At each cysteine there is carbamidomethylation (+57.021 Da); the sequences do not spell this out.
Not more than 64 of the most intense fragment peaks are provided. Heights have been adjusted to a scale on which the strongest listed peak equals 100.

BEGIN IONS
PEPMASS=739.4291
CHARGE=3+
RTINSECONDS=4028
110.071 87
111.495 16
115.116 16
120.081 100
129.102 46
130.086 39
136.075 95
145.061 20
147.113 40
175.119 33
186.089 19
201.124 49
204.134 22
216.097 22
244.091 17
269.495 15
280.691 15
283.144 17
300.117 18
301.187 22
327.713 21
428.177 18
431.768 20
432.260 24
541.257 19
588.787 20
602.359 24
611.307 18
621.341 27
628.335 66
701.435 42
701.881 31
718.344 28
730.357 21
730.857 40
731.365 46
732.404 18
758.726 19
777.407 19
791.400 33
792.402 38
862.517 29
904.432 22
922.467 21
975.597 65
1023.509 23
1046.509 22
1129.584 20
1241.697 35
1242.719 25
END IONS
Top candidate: KIHQIELIPSDQLVAVISGR
Confidence in the match: probable, 90%
Molecular formula: C99H170N28O29; Calculated mass: 2215.2689 Da; Explained intensity: 30%; Protein: Serine/threonine-protein kinase MRCK alpha (Cdc42bpa, Q3UU96); Location: 1254-1273
Annotation: y1 at 175.119, y4 at 432.260, y6 at 602.359, y7 at 701.435, y12 at 1241.697, y12++ at 621.341, b7 at 862.517, b7++ at 431.768, b8 at 975.597, b12++ at 701.881, b6-NH3 at 732.404, internal PSD at 300.117, internal PSDQ at 428.177, imm H at 110.071

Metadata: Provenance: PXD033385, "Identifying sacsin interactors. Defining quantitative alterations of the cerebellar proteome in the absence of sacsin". Organisms in this study: Homo sapiens and Mus musculus. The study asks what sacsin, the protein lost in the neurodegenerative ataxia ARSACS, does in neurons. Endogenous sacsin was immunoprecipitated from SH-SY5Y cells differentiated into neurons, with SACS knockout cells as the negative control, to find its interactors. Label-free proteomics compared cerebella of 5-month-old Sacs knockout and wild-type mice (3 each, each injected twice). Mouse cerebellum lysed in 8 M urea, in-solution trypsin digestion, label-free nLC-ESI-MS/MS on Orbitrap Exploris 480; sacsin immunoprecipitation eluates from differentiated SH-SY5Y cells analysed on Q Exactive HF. Sample conditions: strain: C57BL/6; material: cerebellum; genotype: wild type; extract: whole tissue lysate (8 M urea); method: Orbitrap Exploris 480. Enzyme: trypsin. Fragment ions were generated by HCD.